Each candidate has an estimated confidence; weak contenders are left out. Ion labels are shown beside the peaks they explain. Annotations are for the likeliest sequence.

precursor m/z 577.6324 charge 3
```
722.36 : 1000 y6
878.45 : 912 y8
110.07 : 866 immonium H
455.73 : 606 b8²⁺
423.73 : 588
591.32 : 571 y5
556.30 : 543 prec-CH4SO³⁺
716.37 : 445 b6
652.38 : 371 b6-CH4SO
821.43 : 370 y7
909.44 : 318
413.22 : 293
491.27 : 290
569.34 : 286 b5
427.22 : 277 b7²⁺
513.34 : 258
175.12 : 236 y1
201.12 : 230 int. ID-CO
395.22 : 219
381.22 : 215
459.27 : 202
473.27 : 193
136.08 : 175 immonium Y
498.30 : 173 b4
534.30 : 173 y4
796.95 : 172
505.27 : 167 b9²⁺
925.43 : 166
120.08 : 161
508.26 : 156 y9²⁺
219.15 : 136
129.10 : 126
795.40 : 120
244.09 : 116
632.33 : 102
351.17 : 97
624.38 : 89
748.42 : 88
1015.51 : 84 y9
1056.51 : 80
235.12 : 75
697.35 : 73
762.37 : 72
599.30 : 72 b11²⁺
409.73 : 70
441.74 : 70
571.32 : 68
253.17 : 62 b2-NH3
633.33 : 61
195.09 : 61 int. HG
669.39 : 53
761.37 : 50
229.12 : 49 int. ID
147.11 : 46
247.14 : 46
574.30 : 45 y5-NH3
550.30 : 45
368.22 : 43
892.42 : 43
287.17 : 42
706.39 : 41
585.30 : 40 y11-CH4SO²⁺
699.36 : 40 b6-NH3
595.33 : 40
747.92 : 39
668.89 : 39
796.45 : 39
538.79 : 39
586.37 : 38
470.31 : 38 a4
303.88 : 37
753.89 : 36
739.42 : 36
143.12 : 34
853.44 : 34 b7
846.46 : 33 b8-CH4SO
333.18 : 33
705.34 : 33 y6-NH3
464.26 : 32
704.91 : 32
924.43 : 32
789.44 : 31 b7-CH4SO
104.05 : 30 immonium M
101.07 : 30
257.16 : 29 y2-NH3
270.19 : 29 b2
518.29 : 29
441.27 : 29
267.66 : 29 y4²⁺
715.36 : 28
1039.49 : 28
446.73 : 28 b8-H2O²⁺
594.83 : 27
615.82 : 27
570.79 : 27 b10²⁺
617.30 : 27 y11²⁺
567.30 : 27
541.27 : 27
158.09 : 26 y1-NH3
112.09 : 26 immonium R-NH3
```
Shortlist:
1. IRIDAM[Oxidation]HGVMGPYVR [0.99]
Monoisotopic mass: 1729.8756 Da; Precursor mass error: -0.1 ppm; Matched intensity: 60%; Backbone bonds with an ion: 10 of 14; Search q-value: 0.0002; Protein match: Phosphoglucomutase-like protein 5 (PGM5, Q15124); Location: 225-239; Protein's organism: Homo sapiens; Stretches of unproven order: I1-R2, I3-D4, P12-V14

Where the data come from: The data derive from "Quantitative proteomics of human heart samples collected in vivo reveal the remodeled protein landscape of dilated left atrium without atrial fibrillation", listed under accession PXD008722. Species sampled: Homo sapiens. Sample details: material: right atrium biopsy; clinical group: mitral valve regurgitation; fraction: 6. Digestion enzyme: trypsin. Run on Q Exactive, fragmented with HCD.